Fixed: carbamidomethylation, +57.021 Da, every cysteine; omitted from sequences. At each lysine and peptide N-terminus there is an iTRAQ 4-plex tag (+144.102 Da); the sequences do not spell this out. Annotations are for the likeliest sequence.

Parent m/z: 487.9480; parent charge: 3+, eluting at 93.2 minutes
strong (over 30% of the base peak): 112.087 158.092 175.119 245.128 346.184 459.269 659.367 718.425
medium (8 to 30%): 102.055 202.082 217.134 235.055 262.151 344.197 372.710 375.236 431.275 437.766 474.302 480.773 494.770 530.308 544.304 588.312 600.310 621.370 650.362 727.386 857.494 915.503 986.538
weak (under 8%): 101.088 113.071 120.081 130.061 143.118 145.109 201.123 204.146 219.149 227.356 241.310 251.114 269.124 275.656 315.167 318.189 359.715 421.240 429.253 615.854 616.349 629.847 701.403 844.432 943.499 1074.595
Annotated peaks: y1 +R (175.119) | y2 +S (262.151) | y3 +L (375.236) | y4 +V (474.302) | y5 +F (621.370) | y6 +P (718.425) | y6^2 (359.715) | y7^2 +R (437.766) | y11^2 (615.854) | b3 +SGG (346.184) | b4 +I (459.269) | b5 +E (588.312) | b6^2 +R (372.710) | b7^2 +P (421.240) | b8^2 +F (494.770) | b9^2 +V (544.304) | y1-NH3 (158.092) | y2-NH3 (245.128) | y6-NH3 (701.403) | y7-NH3 (857.494) | y7-NH3^2 (429.253) | y8-NH3 (986.538) | b6-NH3 (727.386) | a1 (204.146) | a3 (318.189) | a4 (431.275) | int. LS (201.123) | int. PFV (344.197) | imm E (102.055) | imm R-NH3 (112.087) | imm F (120.081) | whole tag (145.109) | y11^2 M+1 (616.349)
Best match: SGGIERPFVLSR - 99%
Modified residues: only the fixed ones; Monoisotopic mass: 1460.8221 Da; Precursor mass error: +0.0 ppm; Intensity explained: 71%; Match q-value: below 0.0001; Source protein: Neutral alpha-glucosidase AB (Ganab, Q8BHN3); Residues the ladder does not order: none

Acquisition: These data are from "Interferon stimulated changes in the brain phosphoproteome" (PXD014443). The sample was taken from Mus musculus. Sample conditions: material: primary astrocytes; extract: singly phosphorylated peptides; fraction: 2. The peptides result from digestion with trypsin. MS/MS acquired on Q Exactive.